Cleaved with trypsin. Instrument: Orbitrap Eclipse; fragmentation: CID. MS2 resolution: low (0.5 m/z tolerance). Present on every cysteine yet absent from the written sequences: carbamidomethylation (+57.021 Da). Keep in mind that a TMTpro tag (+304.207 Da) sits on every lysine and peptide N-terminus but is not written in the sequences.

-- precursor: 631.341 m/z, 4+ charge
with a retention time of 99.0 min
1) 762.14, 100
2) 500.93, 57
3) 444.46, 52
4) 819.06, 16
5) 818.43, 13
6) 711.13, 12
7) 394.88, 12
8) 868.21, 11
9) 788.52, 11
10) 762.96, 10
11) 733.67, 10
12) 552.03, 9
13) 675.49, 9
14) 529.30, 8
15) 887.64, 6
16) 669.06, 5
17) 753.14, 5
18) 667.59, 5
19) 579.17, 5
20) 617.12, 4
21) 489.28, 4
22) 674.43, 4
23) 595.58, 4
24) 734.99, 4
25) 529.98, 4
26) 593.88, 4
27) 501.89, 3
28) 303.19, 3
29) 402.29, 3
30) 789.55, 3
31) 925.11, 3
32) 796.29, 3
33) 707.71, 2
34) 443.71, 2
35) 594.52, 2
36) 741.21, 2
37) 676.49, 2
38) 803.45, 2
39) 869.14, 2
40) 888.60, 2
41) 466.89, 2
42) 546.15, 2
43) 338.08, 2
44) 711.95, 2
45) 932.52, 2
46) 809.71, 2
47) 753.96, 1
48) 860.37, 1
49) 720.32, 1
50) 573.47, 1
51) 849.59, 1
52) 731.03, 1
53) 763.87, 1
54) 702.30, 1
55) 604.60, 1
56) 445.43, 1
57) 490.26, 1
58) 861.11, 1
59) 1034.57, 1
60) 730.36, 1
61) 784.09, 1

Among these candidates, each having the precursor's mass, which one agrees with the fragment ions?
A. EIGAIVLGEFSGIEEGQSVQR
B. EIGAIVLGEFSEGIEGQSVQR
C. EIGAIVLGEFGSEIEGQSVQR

A
Per candidate, the matched b and y ions number 20 for A, 18 for B and 17 for C.

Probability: 0.99
Fragment ions:
| m/z | ion |
|---|---|
| 303.19 | y(2) |
| 394.88 | b(5)(2+) |
| 402.29 | y(3) |
| 444.46 | b(6)(2+) |
| 489.28 | y(4) |
| 490.26 | y(4) M+1 |
| 500.93 | b(7)(2+) |
| 529.30 | b(2)-18 or b(8)(2+) |
| 552.03 | y(10)(2+) |
| 595.58 | y(11)(2+) |
| 667.59 | b(10)(2+) |
| 669.06 | y(12)(2+) |
| 674.43 | y(6) |
| 675.49 | b(4) |
| 676.49 | b(4) M+1 |
| 711.13 | b(11)(2+) |
| 733.67 | y(13)(2+) |
| 762.14 | y(14)(2+) |
| 788.52 | b(5) |
| 789.55 | b(5) M+1 |
| 803.45 | y(7) |
| 818.43 | y(15)(2+) |
| 868.21 | y(16)(2+) |
| 887.64 | b(6) |
| 888.60 | b(6) M+1 |